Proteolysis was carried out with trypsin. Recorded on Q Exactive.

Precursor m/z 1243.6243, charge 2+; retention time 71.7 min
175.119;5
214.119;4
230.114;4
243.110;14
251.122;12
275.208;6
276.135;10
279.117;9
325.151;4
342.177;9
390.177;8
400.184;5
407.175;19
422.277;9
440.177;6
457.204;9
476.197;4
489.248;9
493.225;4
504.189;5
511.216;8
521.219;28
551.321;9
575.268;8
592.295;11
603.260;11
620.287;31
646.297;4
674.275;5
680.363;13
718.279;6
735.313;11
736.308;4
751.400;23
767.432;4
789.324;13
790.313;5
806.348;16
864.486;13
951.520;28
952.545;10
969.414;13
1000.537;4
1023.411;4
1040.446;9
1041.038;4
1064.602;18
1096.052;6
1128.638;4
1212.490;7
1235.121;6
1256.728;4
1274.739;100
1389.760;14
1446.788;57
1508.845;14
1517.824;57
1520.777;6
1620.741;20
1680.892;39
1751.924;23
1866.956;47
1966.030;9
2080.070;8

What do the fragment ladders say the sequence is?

At charge 2+, a precursor m/z of 1243.6243 gives a neutral mass of 2485.234 Da.

y-ion ladder, read starting at the C-terminus, from H2O plus a proton (19.018):
y2 275.208: +256.190 = tentatively K + K
y3 422.277: +147.069 = F
y4 551.321: +129.044 = E
y5 680.363: +129.042 = E
y6 751.400: +71.037 = A
y7 864.486: +113.086 = L/I
y8 951.520: +87.034 = S
y9 1064.602: +113.082 = L/I
y11 1274.739: +210.137 = maybe L/I + P; order not shown
y12 1389.760: +115.021 = D
y13 1446.788: +57.028 = G
y14 1517.824: +71.036 = A
y15 1680.892: +163.068 = Y
y16 1751.924: +71.032 = A
y17 1866.956: +115.032 = D
y18 1966.030: +99.074 = V
y19 2080.070: +114.040 = N
Difference between MH+ and the last y ion: 406.17 = unidentified residues

In the b series, reading runs from the N-terminus and begins at a proton (1.007):
b2 279.117: +278.110 = maybe D + Y, or F + M; order not shown
b3 407.175: +128.058 = Q
b4 521.219: +114.044 = N
b5 620.287: +99.068 = V
b6 735.313: +115.026 = D
b7 806.348: +71.035 = A
b8 969.414: +163.066 = Y
b9 1040.446: +71.032 = A

Together the steps give <278.110>QNVDAYAGD<210.137>LSLAEEF<256.190>, with each open stretch written as its mass. I and L are not distinguished.

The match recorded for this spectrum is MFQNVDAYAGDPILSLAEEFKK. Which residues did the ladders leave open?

MF weighs 278.109, for the gap of 278.110.
PI weighs 210.137, for the gap of 210.137.
KK weighs 256.190, for the gap of 256.190.
Whole peptide: calculated 2485.220 Da, measured 2485.234.

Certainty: high
Peaks accounted for:
| m/z | ion |
|---|---|
| 214.12 | int NV |
| 243.11 | int QN |
| 251.12 | a2 |
| 275.21 | y2 |
| 276.14 | int FQ |
| 279.12 | b2 |
| 342.18 | int QNV |
| 390.18 | int FQN |
| 400.18 | int NVDA |
| 407.18 | b3 |
| 422.28 | y3 |
| 457.20 | int QNVD |
| 489.25 | int FQNV |
| 493.23 | a4 |
| 504.19 | b4-NH3 |
| 521.22 | b4 |
| 551.32 | y4 |
| 592.30 | a5 |
| 603.26 | b5-NH3 |
| 620.29 | b5 |
| 680.36 | y5 |
| 735.31 | b6 |
| 736.31 | b6 M+1 |
| 751.40 | y6 |
| 789.32 | b7-NH3 |
| 806.35 | b7 |
| 864.49 | y7 |
| 951.52 | y8 |
| 969.41 | b8 |
| 1040.45 | b9 |
| 1064.60 | y9 |
| 1096.05 | y20-NH3++ |
| 1256.73 | y11-H2O |
| 1274.74 | y11 |
| 1389.76 | y12 |
| 1446.79 | y13 |
| 1517.82 | y14 |
| 1680.89 | y15 |
| 1751.92 | y16 |
| 1866.96 | y17 |
| 1966.03 | y18 |
| 2080.07 | y19 |